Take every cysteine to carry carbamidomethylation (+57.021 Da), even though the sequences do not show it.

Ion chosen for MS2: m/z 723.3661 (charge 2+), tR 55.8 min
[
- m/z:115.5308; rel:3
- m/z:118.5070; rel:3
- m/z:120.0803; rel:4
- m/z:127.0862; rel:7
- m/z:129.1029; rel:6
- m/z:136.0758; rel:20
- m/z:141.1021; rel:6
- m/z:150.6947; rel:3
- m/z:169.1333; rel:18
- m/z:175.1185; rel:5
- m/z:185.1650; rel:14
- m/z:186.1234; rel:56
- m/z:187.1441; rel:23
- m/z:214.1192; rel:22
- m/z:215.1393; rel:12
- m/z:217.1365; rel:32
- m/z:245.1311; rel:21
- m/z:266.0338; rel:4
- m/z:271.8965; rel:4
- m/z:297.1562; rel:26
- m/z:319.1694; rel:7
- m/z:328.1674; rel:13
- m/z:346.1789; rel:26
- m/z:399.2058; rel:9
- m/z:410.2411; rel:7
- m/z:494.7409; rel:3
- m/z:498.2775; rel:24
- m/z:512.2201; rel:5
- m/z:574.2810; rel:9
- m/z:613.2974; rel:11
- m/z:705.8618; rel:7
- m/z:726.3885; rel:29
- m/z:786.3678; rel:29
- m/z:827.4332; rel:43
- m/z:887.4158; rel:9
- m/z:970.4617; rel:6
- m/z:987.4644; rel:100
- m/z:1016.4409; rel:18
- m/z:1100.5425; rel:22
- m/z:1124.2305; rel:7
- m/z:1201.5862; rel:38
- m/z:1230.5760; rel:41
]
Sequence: IMTICTIDVHSR
Match confidence: 0.99
Mods: only the fixed ones
Chemical formula: C60H104N18O19S2
Precursor error: +0.7 ppm
Bonds covered: 9 of 11
Residues the ladder does not order: I1-M2, H10-S11
Fragment assignments: 175.1185 y1, 187.1441 internal-TI-CO, 215.1393 internal-TI, 217.1365 a2, 245.1311 b2, 328.1674 b3-H2O, 346.1789 b3, 399.2058 y3, 498.2775 y4, 613.2974 y5, 726.3885 y6, 827.4332 y7, 987.4644 y8, 1100.5425 y9, 1201.5862 y10

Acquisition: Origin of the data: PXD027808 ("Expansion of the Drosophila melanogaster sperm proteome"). The biological material was derived from Drosophila melanogaster. The sample: strain: w1118; material: sperm from seminal vesicles; time: 7 days old; medium: cornmeal medium. Proteins were cut into peptides with trypsin. Spectrometer: Q Exactive.